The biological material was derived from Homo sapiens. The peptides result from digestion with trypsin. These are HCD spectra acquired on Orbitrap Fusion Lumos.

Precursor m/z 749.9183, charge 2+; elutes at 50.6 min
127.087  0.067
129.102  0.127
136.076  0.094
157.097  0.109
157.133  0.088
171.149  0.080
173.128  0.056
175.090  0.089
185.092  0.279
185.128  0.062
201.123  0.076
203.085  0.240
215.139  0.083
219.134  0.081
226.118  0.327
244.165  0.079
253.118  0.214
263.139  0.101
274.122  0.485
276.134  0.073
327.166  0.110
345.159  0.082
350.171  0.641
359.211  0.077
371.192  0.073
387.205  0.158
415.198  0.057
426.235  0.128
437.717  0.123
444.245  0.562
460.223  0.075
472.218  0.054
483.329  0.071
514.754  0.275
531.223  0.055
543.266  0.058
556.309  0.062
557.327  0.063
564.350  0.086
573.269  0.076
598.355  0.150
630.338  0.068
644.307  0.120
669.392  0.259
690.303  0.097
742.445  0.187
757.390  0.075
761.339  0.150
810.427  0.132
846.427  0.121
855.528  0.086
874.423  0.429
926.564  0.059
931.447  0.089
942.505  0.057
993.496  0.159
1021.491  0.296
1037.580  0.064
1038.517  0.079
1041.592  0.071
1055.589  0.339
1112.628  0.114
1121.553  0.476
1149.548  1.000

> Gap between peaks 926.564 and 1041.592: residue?
The separation is 115.028, consistent with aspartate (D) at residue mass 115.027.

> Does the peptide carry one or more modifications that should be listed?
No modifications to list.

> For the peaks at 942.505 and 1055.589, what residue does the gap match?
The spacing of 113.084 matches leucine or isoleucine (L/I), whose residue mass is 113.084.

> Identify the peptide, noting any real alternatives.
1. AMAIADALGKIPQTV, 0.99

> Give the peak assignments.
a2	175.090
y2-H2O	201.123
b2	203.085
y2	219.134
b3	274.122
internal PQT	327.166
a4	359.211
internal AIAD	371.192
b4	387.205
y4-H2O	426.235
y4	444.245
y5	557.327
b6	573.269
b7	644.307
y7	742.445
b8	757.390
y8	855.528
y9	926.564
b10	942.505
b11-H2O	1037.580
y10	1041.592
b11	1055.589
y11	1112.628